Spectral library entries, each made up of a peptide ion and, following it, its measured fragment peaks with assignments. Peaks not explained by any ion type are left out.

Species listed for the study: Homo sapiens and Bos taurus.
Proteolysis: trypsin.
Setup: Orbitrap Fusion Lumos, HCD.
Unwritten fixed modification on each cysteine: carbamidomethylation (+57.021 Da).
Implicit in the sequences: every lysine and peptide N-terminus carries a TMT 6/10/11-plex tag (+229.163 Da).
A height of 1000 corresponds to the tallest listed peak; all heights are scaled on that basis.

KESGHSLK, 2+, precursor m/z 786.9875
230.170  1000 = tag ion
376.275  364 = y1
489.357  185 = y2
559.432  367 = a1
576.391  222 = y3
587.427  430 = b1
688.474  169 = a2
713.453  167 = y4
716.471  333 = b2
770.471  292 = y5
775.505  278 = a3
803.502  241 = b3
969.587  315 = a5
986.544  179 = y7
997.580  234 = b5
1084.610  289 = b6
Posterior probability: 0.99

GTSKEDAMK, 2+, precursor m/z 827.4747
230.170  949 = tag ion
287.191  68 = b1
360.244  82 = a2
376.275  423 = y1
388.239  70 = b2
475.271  64 = b3
507.316  171 = y2
538.803  229 = b6^2+
578.353  732 = y3
633.859  70 = y7^2+
693.380  177 = y4
804.533  117 = a4
818.470  238 = prec-H2O^2+
822.422  164 = y5
832.529  139 = b4
933.576  116 = a5
961.570  215 = b5
1076.597  1000 = b6
1147.634  216 = b7
1250.678  73 = a8
1266.712  49 = y7
1267.714  57 = y7 iso1
1278.675  189 = b8
Posterior probability: 0.99

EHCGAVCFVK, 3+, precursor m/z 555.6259
110.071  56 = immonium H
120.080  39 = immonium F
133.043  118 = immonium C(cam)
218.059  59 = internal CG
230.170  301 = tag ion
248.639  111 = b2^2+
260.106  44 = internal VC
280.111  164 = internal CF-CO
289.096  83 = internal CGA
308.106  44 = internal CF
328.654  273 = b3^2+
331.217  52 = a1
357.165  1000 = b4^2+
359.212  194 = b1
376.275  655 = y1
392.684  560 = b5^2+
442.217  32 = b6^2+
468.276  99 = a2
475.343  617 = y2
496.271  492 = b2
622.412  472 = y3
628.306  41 = a3
656.302  68 = b3
685.328  30 = a4
713.323  246 = b4
756.365  247 = a5
782.442  460 = y4
784.360  346 = b5
855.434  56 = a6
881.510  95 = y5
883.429  117 = b6
952.550  34 = y6
Posterior probability: 0.99

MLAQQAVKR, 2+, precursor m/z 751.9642
175.119  141 = y1
230.170  1000 = tag ion
333.216  219 = a1
361.211  385 = b1
446.300  57 = a2
474.294  239 = b2
515.350  91 = y2-NH3
532.375  57 = y2
545.332  194 = b3
614.419  38 = y3-NH3
631.445  56 = y3
645.395  39 = a4
673.390  132 = b4
685.454  48 = y4-NH3
702.482  75 = y4
743.453  256 = prec-NH3^2+
773.454  45 = a5
801.448  166 = b5
813.514  67 = y5-NH3
830.540  81 = y5
872.486  141 = b6
941.573  72 = y6-NH3
958.599  99 = y6
971.554  121 = b7
1012.608  47 = y7-NH3
1013.610  48 = y7-NH3 iso1
1029.634  236 = y7
1125.692  58 = y8-NH3
1142.719  234 = y8
Posterior probability: 0.99